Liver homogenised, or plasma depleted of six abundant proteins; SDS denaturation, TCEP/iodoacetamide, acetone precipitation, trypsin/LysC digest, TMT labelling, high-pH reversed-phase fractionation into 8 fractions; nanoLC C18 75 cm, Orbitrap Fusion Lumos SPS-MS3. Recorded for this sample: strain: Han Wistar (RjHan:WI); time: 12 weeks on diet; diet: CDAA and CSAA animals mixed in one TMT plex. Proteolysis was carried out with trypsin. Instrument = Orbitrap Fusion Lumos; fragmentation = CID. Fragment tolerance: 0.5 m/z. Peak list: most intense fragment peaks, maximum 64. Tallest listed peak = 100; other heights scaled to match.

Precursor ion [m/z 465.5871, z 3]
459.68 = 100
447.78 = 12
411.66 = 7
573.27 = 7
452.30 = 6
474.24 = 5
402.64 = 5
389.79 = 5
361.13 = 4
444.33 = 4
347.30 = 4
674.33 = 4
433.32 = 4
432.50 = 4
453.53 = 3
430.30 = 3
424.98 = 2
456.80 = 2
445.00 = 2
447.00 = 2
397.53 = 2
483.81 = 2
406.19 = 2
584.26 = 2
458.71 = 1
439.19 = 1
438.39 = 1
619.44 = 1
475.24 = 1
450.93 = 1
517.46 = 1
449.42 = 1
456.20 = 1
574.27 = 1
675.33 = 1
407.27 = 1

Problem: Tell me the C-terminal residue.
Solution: Arginine (R).

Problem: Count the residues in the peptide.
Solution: It contains 10 residues.

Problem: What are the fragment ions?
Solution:
361.13 → y3
474.24 → y4
573.27 → y5
674.33 → y6
411.66 → b5++
459.68 → precursor-H2O+++
475.24 → y4 iso1
574.27 → y5 iso1
675.33 → y6 iso1

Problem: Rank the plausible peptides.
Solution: (tmt)-HGC(cam)HTVIVSR, 95%

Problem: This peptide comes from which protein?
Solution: Peroxisomal 2,4-dienoyl-CoA reductase [(3E)-enoyl-CoA-producing] (Decr2, Q9Z2M4), residues 51 to 60 (shared; other genes: 1).

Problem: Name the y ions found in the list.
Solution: y3, y4, y5 and y6.

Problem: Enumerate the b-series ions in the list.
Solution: b5.

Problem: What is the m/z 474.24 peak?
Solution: The peak at m/z 474.24 is the ion y4, which here means the last 4 residues (IVSR), charge 1+.